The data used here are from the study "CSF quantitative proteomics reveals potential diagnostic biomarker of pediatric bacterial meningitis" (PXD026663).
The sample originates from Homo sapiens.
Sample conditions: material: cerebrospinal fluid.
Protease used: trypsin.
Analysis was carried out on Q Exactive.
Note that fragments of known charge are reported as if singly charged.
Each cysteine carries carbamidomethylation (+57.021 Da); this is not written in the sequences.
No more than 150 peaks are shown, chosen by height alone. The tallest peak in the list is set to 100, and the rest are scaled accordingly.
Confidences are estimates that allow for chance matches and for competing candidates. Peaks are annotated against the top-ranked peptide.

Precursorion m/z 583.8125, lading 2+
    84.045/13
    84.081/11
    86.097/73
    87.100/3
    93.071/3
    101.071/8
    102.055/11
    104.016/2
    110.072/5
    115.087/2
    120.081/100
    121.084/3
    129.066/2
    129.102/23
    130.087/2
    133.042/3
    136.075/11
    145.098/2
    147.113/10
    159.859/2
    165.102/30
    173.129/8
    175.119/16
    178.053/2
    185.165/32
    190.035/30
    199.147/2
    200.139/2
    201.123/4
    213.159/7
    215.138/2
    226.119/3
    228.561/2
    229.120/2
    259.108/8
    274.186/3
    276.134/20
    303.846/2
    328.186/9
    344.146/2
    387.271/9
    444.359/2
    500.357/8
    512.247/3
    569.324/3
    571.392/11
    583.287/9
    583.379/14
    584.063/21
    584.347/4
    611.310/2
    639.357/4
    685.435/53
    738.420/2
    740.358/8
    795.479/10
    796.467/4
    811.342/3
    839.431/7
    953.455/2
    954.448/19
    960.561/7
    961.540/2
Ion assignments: imm L/I 86.097 | a2+ 185.165 | y8+ 954.448 | y1+ 175.119 | imm E-H2O 84.045 | imm E 102.055 | imm Y 136.075 | b3+ 328.186 | y6+ 740.358 | y7+ 839.431 | b2+ 213.159 | y4+ 512.247 | imm L/I M+1 87.100 | internal DVE 344.146 | y5+ 611.310
Plausible peptides:
- VLDVEVYSSR, fair, 70%
Observed mass: 1165.610 Da